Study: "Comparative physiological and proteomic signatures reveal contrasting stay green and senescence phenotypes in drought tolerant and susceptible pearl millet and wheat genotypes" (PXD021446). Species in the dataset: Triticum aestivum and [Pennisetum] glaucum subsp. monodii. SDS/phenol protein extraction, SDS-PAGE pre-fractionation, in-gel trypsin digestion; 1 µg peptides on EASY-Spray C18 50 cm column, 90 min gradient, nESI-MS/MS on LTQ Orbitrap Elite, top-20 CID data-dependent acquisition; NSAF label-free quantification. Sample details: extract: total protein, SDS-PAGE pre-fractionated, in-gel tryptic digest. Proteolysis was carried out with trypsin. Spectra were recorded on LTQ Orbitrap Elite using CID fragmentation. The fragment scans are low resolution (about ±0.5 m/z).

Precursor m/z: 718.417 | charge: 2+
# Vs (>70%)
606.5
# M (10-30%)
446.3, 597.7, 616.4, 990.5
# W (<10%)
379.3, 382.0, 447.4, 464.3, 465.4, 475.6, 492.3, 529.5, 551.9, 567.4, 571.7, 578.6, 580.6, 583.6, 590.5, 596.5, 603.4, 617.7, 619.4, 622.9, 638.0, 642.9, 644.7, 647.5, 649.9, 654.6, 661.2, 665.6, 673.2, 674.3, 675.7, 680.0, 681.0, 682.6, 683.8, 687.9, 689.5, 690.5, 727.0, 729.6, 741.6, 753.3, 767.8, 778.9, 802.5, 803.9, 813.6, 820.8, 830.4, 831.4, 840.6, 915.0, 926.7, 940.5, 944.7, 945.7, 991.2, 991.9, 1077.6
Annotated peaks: 379.3 = b4, 446.3 = y4, 447.4 = y4 M+1, 597.7 = y12-H2O++, 606.5 = b6 or y12++, 616.4 = y6, 689.5 = b7-H2O, 729.6 = y7, 802.5 = b8-H2O, 830.4 = y8, 831.4 = y8 M+1, 926.7 = y9-H2O, 944.7 = y9, 945.7 = y9 M+1, 990.5 = b10, 1077.6 = b11
Match: (pyro)-QLPGLNTLGISLAR 45%; alternatively (pyro)-QIPGLNTLGISIAR 45%
I/L variants: identical fragment masses.